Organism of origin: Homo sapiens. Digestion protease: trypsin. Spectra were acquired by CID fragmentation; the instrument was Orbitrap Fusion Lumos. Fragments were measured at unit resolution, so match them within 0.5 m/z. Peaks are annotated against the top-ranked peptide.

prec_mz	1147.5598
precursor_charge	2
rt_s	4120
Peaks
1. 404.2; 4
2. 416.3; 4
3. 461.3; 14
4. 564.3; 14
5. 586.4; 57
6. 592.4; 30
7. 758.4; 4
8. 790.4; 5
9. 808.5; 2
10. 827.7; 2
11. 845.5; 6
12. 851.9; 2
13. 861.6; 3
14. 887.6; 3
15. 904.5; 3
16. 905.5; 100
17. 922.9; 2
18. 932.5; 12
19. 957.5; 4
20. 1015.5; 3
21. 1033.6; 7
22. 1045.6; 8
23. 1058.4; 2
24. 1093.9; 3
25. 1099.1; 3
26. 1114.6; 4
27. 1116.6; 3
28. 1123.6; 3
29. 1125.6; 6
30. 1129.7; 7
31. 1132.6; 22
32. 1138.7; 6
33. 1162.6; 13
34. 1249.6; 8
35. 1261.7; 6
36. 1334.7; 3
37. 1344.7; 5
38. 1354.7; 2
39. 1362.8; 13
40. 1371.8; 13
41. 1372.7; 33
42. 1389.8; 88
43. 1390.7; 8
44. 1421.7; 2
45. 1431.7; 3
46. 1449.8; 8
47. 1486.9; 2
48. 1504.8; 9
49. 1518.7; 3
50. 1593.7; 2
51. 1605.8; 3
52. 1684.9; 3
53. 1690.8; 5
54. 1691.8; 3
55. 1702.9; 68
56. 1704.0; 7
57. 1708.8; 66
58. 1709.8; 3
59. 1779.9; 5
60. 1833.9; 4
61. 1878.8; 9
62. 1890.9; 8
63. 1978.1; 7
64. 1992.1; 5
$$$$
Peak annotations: 416.3 = y3 +LQR | 586.4 = y5 +AV | 758.4 = y7 +GD | 845.5 = y8 +S | 932.5 = y9 +S | 1045.6 = y10 +L | 1132.6 = y11 +S | 1261.7 = y12 +E | 1389.8 = y13 +Q | 1504.8 = y14 +D | 1605.8 = y15 +T | 1702.9 = y16 +P | 1833.9 = y17 +M | 1890.9 = y18 +G | 1978.1 = y19 +S | 404.2 = b2 +(tmt)-SS | 461.3 = b3 +G | 592.4 = b4 +M | 790.4 = b6 +PT | 905.5 = b7 +D | 1033.6 = b8 +Q | 1162.6 = b9 +E | 1249.6 = b10 +S | 1362.8 = b11 +L | 1449.8 = b12 +S | 1593.7 = b14 +SG | 1708.8 = b15 +D | 1779.9 = b16 +A | 1878.8 = b17 +V | 1992.1 = b18 +L | 1114.6 = y11-H2O | 1371.8 = y13-H2O | 1372.7 = y13-NH3 | 1486.9 = y14-H2O | 1684.9 = y16-H2O | 887.6 = b7-H2O | 1015.5 = b8-H2O | 1344.7 = b11-H2O | 1431.7 = b12-H2O | 1518.7 = b13-H2O | 1690.8 = b15-H2O | 564.3 = a4 | 1334.7 = a11 | 1421.7 = a12 | 1138.7 = p-H2O(2+) | 1390.7 = y13 13C | 1704.0 = y16 13C | 1709.8 = b15 13C
ID: (tmt)-SSGMPTDQESLSSGDAVLQR
Certainty: 0.99
Theoretical neutral mass: 2293.1059 Da
Backbone bonds with an ion: 18 of 19
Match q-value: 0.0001
Organism: Homo sapiens